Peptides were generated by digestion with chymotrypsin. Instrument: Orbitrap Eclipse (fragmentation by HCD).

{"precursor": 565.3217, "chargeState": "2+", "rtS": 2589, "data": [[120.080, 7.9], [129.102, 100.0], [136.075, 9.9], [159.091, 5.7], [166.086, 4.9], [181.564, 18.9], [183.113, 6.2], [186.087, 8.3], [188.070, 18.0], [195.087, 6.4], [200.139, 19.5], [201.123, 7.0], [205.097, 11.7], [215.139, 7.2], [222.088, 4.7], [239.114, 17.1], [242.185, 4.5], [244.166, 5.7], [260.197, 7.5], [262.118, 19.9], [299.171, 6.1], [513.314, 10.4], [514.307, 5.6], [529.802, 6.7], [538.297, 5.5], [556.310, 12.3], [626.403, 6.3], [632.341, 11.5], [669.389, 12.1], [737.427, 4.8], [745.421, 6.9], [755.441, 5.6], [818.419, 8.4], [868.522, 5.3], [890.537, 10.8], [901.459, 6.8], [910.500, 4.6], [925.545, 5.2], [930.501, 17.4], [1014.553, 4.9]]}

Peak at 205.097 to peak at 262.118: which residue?
It works out to 57.021, which fits glycine (G) (residue mass 57.021).

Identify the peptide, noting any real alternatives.
AKGQIKEIGW, 99%

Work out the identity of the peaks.
mz,ion
159.091,imm W
183.113,b2-17
200.139,b2
205.097,y1
262.118,y2
299.171,internal GQI
529.802,y9^2+
556.310,precursor-18^2+
626.403,b6
632.341,y5
737.427,b7-18
745.421,y6
755.441,b7
868.522,b8
925.545,b9
930.501,y8

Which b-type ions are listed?
b2, b6, b7, b8 and b9.